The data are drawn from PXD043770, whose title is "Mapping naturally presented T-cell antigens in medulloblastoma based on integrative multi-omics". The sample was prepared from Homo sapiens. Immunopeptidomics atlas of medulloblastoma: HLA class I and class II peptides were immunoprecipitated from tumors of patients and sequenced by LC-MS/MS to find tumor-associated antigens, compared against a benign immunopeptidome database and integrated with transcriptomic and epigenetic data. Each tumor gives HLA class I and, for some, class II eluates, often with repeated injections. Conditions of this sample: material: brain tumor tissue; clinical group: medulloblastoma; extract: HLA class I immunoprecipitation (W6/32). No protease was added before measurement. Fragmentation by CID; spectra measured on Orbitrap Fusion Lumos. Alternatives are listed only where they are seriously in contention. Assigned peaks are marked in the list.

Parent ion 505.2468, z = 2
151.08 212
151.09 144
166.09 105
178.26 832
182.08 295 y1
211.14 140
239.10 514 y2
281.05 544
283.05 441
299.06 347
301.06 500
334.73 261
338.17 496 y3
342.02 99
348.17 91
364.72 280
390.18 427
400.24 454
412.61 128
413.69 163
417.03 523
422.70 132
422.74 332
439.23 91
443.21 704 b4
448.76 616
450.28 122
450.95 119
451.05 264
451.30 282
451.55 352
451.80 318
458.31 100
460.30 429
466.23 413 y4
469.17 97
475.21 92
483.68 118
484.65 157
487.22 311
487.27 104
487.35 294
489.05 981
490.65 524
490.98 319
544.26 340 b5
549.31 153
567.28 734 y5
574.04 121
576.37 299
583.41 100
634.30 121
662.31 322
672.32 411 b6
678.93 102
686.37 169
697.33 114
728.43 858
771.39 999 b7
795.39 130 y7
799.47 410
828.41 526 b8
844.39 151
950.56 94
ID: DVVETQVGY (0.99)
Elemental formula: C44H68N10O17
Calculated mass: 1008.4764 Da
Explained intensity: 27%
Bond coverage: 6 of 8
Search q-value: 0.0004
Protein: Dedicator of cytokinesis protein 9 (DOCK9, Q9BZ29)
Position in protein: 749-757
Observed mass: 1008.479 Da
Stretches of unproven order: D1-V2, V3-E4